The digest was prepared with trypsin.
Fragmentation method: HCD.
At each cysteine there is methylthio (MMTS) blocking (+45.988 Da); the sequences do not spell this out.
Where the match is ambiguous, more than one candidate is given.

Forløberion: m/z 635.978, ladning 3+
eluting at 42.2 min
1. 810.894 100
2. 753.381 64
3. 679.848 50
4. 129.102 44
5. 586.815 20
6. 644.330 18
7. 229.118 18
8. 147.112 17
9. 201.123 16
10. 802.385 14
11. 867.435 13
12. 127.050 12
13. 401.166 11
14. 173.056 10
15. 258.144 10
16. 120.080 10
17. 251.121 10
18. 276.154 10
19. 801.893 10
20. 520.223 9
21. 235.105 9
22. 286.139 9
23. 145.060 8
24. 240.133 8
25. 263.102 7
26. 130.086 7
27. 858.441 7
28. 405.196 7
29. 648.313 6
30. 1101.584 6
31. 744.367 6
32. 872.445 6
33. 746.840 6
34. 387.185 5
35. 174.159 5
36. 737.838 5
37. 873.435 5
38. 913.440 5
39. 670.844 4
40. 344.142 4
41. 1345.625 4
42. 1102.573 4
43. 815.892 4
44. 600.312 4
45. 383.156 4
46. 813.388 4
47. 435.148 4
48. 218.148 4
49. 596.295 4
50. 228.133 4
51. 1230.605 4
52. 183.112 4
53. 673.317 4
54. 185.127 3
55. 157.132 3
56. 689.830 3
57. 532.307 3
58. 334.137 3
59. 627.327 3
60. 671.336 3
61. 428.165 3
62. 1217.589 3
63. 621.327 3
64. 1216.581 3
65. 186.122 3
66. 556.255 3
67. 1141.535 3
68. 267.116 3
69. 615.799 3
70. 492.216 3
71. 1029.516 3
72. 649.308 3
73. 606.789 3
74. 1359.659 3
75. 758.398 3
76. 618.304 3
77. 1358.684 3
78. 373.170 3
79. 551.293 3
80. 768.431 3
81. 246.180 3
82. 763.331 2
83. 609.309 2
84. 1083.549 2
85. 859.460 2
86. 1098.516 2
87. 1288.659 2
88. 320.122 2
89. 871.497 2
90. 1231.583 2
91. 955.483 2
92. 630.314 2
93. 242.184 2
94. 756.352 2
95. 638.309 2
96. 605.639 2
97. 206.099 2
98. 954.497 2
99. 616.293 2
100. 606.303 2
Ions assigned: 120.08 (immonium F), 129.10 (y1-H2O), 130.09 (y1-NH3), 145.06 (a2), 147.11 (y1), 173.06 (b2), 201.12 (internal DI-CO), 229.12 (internal DI), 235.11 (internal DF-CO), 242.18 (internal IK), 258.14 (a3), 263.10 (internal DF), 276.15 (y2), 286.14 (b3), 334.14 (internal DFA), 344.14 (internal DID), 373.17 (a4), 383.16 (b4-H2O), 387.19 (y3-H2O), 401.17 (b4), 405.20 (y3), 520.22 (y4), 551.29 (y9++), 586.82 (y10++), 644.33 (y11++), 648.31 (y5), 670.84 (y12-H2O++), 671.34 (y12-NH3++), 679.85 (y12++), 744.37 (y6-NH3), 753.38 (y13++), 801.89 (y14-H2O++), 802.39 (y14-NH3++), 810.89 (y14++), 815.89 (b15++), 867.44 (y15++), 1101.58 (y9), 1358.68 (y12)
Rank 1: GDIDFADASRPIKDEEK [99%]
Calculated monoisotopic mass: 1904.9116 Da; Matched intensity: 72%; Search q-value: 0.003; Peptide ends: one end was not made by the enzyme